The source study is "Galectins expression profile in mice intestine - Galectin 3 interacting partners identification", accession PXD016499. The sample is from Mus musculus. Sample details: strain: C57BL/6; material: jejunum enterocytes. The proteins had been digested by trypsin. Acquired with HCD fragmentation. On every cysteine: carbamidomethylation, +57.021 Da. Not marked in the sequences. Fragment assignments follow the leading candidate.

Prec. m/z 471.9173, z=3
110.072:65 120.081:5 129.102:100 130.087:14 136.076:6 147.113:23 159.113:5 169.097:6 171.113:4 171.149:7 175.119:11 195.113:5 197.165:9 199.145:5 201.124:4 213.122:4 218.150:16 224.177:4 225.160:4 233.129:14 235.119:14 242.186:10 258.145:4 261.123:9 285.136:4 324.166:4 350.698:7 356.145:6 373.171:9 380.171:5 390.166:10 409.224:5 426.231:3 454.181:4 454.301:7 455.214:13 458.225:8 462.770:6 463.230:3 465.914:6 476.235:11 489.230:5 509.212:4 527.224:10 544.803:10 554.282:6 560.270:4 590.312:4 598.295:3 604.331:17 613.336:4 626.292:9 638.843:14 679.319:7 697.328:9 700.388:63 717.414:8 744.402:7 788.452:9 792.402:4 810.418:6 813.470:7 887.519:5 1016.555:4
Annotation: 147.113 [y1 +K]; 218.150 [y2 +A]; 476.235 [y4 +EE]; 604.331 [y5 +K]; 717.414 [y6 +I]; 788.452 [y7 +A]; 887.519 [y8 +V]; 1016.555 [y9 +E]; 590.312 [y10^2+ +Y]; 638.843 [y11^2+ +P]; 426.231 [y11^3+]; 235.119 [b2 +HP]; 527.224 [b4 +YE]; 626.292 [b5 +V]; 697.328 [b6 +A]; 810.418 [b7 +I]; 129.102 [y1-H2O]; 130.087 [y1-NH3]; 201.124 [y2-NH3]; 458.225 [y4-H2O]; 700.388 [y6-NH3]; 350.698 [y6-NH3^2+]; 380.171 [b3-H2O]; 509.212 [b4-H2O]; 679.319 [b6-H2O]; 792.402 [b7-H2O]; 598.295 [a5]; 465.914 [parent-H2O^3+]; 171.113 [int. VA]; 233.129 [int. PY-CO]; 242.186 [int. IK]; 258.145 [int. KE]; 261.123 [int. PY]; 390.166 [int. PYE]; 560.270 [int. PYEVA]; 110.072 [imm(H)]; 136.076 [imm(Y)]
Possible peptides: {"HPYEVAIKEEAK": "99%"}
Mods: none
Calculated monoisotopic mass: 1412.7300 Da
Precursor error: +0.1 ppm
Matched intensity: 75%
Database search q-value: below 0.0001
Source protein: Peroxisomal bifunctional enzyme (Ehhadh, Q9DBM2)
Protein positions: 241-252
Observed mass: 1412.730 Da
Residues whose order the peaks leave open: none